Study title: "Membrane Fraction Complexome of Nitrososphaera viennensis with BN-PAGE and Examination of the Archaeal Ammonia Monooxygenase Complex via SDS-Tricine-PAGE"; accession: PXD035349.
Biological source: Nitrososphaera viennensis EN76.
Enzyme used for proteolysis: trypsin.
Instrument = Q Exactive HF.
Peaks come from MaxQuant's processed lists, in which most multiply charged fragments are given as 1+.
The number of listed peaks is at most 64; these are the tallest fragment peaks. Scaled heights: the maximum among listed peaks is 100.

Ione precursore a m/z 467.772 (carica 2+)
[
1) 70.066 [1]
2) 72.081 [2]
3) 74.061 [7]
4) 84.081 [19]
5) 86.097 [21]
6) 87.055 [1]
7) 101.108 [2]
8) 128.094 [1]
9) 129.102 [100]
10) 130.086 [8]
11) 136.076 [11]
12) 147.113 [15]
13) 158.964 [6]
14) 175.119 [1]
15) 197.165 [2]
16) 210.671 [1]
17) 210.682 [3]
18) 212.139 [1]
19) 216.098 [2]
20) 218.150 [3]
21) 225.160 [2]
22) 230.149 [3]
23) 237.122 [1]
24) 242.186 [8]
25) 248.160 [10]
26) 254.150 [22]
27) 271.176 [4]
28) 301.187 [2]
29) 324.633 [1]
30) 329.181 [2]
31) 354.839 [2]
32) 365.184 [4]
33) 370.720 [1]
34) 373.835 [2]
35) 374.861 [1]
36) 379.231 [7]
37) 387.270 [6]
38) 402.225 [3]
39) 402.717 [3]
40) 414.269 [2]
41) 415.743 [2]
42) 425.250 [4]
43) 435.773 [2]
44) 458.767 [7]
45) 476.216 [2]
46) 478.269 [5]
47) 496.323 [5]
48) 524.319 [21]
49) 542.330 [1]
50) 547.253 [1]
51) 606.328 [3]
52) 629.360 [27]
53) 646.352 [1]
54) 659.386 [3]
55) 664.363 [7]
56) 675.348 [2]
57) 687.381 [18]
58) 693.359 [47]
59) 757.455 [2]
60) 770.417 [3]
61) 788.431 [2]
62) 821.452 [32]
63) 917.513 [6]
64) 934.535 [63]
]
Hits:
#1 IKSQIM(ox)AK (prob. 99%)
Chemical formula: C40H75N11O12S
Bond coverage: 7 of 7
Source protein: Putative peptidase M50 (NVIE_006490, A0A060HH13)
Protein's organism: Nitrososphaera viennensis
Measured neutral mass: 933.529 Da
Identified fragments:
m/z 147.113: y1
m/z 218.150: y2
m/z 365.184: y3
m/z 478.269: y4
m/z 606.328: y5
m/z 693.359: y6
m/z 821.452: y7
m/z 242.186: b2
m/z 788.431: b7
m/z 129.102: y1-H2O
m/z 130.086: y1-NH3
m/z 301.187: y3-CH4SO
m/z 414.269: y4-CH4SO
m/z 542.330: y5-CH4SO
m/z 629.360: y6-CH4SO
m/z 675.348: y6-H2O
m/z 757.455: y7-CH4SO
m/z 402.225: y7-H2O^2
m/z 402.717: y7-NH3^2
m/z 225.160: b2-NH3
m/z 770.417: b7-H2O
m/z 435.773: prec-CH4SO^2
m/z 458.767: prec-H2O^2
m/z 934.535: prec
m/z 329.181: internal SQI
m/z 476.216: internal SQIM(ox)
m/z 84.081: immonium K-NH3
m/z 86.097: immonium L/I
m/z 101.108: immonium K